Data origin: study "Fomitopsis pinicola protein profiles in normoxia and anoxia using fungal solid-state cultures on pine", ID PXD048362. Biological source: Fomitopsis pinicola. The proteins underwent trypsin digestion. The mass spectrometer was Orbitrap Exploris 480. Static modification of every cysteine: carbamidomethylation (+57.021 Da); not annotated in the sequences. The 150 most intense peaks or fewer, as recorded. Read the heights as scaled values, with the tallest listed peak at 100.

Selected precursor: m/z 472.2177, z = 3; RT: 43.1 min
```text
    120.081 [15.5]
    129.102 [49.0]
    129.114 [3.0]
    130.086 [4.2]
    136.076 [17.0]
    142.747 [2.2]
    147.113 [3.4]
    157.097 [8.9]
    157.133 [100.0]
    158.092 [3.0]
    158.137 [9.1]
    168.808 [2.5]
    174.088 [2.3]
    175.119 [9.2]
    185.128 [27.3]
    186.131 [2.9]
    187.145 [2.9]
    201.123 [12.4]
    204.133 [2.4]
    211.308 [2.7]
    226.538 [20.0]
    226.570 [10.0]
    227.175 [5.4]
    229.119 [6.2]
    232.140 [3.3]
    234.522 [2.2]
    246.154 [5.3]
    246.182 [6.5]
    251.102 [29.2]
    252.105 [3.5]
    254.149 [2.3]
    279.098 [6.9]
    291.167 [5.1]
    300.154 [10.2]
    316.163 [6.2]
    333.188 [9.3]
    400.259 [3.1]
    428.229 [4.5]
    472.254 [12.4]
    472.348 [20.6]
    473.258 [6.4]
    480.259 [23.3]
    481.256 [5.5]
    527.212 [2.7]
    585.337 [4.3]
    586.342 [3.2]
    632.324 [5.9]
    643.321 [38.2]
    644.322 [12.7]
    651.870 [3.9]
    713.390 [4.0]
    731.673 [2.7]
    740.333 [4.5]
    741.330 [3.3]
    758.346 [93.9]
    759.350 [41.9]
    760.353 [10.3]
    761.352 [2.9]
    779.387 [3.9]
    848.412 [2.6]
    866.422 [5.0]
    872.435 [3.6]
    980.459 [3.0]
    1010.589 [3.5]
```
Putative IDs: {"GVDYNSFGFHSGK": "99%"}
Mods: none | Mass error: -0.0 ppm | Bonds covered: 9 of 12 | Precursor neutral mass: 1413.631 Da | Order not fixed by the main ion series: G1-V2, D3-Y4, G8-F9
Fragment assignments:
Imm-F	120.081
a2	129.102
y1-NH3	130.086
Imm-Y	136.076
y1	147.113
b2	157.097
y2	204.133
y3	291.167
y4	428.229
y6	632.324
y7	779.387
y8-H2O	848.412
y8	866.422
y9	980.459
Probable second peptide in the scan: AIDYFTGR, 2+, precursor 471.74. Ions: y1 175.119, b2 185.128, y2 232.140, b3 300.154, y3 333.188, y4 480.259, y5 643.321, y6 758.346